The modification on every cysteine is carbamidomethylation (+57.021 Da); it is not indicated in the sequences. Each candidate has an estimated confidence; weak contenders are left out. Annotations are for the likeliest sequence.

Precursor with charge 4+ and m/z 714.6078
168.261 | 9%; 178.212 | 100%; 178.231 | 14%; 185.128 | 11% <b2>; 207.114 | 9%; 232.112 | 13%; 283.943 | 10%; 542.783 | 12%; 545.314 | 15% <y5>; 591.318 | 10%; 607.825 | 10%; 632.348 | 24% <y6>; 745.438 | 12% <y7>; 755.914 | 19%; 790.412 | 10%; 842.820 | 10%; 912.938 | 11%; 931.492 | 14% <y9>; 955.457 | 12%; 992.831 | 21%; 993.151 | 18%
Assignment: IAVAAQNCYK(+114.04)VTN(+0.98)GAFTGEISPGMIK
Confidence in the match: about even
Other possibilities: IAVAAQN(+0.98)CYK(+114.04)VTNGAFTGEISPGMIK (less likely)

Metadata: The sample was taken from Homo sapiens. The proteins underwent trypsin digestion. Setup: Orbitrap Fusion Lumos, HCD.